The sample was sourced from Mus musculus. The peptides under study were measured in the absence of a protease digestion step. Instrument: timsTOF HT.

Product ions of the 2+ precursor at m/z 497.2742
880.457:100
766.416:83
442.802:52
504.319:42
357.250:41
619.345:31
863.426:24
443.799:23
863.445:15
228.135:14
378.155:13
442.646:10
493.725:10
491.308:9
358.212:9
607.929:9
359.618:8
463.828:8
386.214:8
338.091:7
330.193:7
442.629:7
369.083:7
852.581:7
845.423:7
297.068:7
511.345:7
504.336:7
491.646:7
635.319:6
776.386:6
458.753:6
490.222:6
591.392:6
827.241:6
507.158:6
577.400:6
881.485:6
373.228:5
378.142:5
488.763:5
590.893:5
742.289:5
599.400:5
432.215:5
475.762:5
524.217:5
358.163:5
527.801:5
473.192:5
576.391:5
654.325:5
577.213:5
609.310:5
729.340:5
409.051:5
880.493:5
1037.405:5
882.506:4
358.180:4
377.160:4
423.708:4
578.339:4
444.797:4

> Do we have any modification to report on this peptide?
No, nothing to report.

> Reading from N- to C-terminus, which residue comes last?
L/I, leucine or isoleucine.

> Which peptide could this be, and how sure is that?
INFDFPKL - very strong, 99%

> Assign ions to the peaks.
228.14 [b2+] | 357.25 [y3+] | 358.18 [b3-NH3+] | 432.22 [y7-NH3++] | 488.76 [precursor-NH3++] | 504.32 [y4+] | 524.22 [internal NFDF] | 619.35 [y5+] | 766.42 [y6+] | 845.42 [b7-NH3+] | 863.43 [y7-NH3+] | 880.46 [y7+]

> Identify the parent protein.
Probable ATP-dependent RNA helicase DDX6 (Ddx6, P54823), residues 407 to 414.

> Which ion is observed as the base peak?
The signal at m/z 880.457 corresponds to y7+, namely the last 7 residues (NFDFPKL), charge 1+.